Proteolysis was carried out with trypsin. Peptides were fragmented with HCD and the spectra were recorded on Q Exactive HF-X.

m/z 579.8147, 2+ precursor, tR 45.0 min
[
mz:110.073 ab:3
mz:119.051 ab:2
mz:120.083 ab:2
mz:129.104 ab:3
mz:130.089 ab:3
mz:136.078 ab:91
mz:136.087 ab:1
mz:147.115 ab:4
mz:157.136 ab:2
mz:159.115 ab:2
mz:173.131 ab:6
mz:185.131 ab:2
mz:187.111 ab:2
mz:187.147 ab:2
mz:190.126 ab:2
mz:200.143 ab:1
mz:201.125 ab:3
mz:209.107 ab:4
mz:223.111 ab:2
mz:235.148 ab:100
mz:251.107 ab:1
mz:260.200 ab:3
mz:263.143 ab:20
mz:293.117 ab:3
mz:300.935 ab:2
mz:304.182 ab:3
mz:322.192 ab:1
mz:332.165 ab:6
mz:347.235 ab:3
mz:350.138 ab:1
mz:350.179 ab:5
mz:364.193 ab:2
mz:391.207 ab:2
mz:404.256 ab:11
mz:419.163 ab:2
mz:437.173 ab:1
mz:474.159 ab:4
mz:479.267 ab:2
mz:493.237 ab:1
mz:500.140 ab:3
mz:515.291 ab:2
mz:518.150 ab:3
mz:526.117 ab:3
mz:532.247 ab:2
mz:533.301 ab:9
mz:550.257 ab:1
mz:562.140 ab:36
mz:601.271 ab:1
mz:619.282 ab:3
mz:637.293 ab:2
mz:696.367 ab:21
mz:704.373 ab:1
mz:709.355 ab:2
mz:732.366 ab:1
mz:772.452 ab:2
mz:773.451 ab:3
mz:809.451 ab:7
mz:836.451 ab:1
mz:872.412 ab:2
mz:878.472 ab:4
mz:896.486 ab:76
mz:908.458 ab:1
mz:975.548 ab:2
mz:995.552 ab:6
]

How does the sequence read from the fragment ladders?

Precursor m/z 579.8147 at 2+ works out to 1157.615 Da neutral mass.

From a start of water plus a proton (19.018), the y ions read from the C-terminal end:
y1 147.115: +128.097 = K
y2 260.200: +113.085 = L/I
y3 347.235: +87.035 = S
y4 404.256: +57.021 = G
y5 533.301: +129.045 = E
y6 696.367: +163.066 = Y
y7 809.451: +113.084 = L/I
y8 896.486: +87.035 = S
y9 995.552: +99.066 = V
Step from the final y ion to the whole peptide (MH+): 163.07 = Y

b series, reading in from the N-terminus, initial value a proton (1.007):
b2 263.143: +262.136 = a gap that fits V + Y (order open)
b3 350.179: +87.036 = S

The peptide assignment is YVSLYEGSLK, for which the calculated mass is 1157.597 Da. Note that the steps do not separate L from I.

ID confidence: almost certain, 99%
Peak annotations: a2 at 235.148 | Imm-Y at 136.078 | y8 at 896.486 | y6 at 696.367 | b2 at 263.143 | y4 at 404.256 | y5 at 533.301 | y7 at 809.451 | y9 at 995.552 | internal SL-CO at 173.131 | b3-H2O at 332.165 | b3 at 350.179 | y8-H2O at 878.472 | y1 at 147.115 | y2 at 260.200 | y3 at 347.235 | y1-H2O at 129.104 | y1-NH3 at 130.089 | internal YE at 293.117 | internal SL at 201.125 | internal VS at 187.111 | y5-H2O at 515.291 | internal SLY at 364.193 | internal VS-CO at 159.115 | internal YEG at 350.138 | internal SLYE at 493.237 | internal YEGS at 437.173